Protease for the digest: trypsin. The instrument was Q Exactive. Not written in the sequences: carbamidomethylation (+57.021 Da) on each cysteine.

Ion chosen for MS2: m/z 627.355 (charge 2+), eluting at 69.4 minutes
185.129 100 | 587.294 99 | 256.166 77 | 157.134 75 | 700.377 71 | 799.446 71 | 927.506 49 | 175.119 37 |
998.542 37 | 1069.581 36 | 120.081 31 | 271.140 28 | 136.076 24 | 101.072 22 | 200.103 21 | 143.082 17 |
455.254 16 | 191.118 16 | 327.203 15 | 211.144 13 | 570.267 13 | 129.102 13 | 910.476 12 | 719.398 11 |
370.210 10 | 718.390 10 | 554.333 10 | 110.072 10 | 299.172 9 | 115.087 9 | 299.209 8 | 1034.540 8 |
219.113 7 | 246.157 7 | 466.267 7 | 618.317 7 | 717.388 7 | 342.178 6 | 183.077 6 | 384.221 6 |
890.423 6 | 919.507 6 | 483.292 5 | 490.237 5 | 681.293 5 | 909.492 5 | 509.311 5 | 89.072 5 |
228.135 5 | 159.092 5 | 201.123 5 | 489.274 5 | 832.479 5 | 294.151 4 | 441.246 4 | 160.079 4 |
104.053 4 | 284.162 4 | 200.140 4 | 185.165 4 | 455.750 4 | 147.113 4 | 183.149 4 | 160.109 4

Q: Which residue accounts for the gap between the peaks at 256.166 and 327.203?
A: The interval measures 71.037 and matches alanine (A), residue mass 71.037.

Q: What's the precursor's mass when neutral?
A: Evaluating 2 × (m/z − 1.00728) gives 1252.695 Da.

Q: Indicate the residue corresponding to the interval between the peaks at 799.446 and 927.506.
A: The difference is 128.060, which corresponds to glutamine (Q), residue mass 128.059.

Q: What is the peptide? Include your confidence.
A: ALAAQVLPWER [0.99]

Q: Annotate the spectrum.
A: imm. Q = 101.072 | int(AA-CO) = 115.087 | int(AA) = 143.082 | a2+ = 157.134 | imm. W = 159.092 | y1+ = 175.119 | int(LP-CO) = 183.149 | b2+ = 185.129 | int(AQ) = 200.103 | int(QV-CO) = 200.140 | int(LP) = 211.144 | int(QV) = 228.135 | b3+ = 256.166 | int(AAQ) = 271.140 | int(AQV) = 299.172 | a4+ = 299.209 | b4+ = 327.203 | y5-NH3++ = 342.178 | int(AAQV) = 370.210 | y3+ = 490.237 | b6+ = 554.333 | y4-NH3+ = 570.267 | y4+ = 587.294 | y5+ = 700.377 | y6+ = 799.446 | y7-H2O+ = 909.492 | y7-NH3+ = 910.476 | y7+ = 927.506 | y8+ = 998.542 | y9+ = 1069.581

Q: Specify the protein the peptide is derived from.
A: 6-phosphogluconolactonase (pgl, Q1DDR0), residues 52 to 62.

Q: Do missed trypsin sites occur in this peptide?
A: None present.

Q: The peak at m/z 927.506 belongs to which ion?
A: The ion observed at m/z 927.506 is y7+. It represents the last 7 residues (QVLPWER), charge 1+.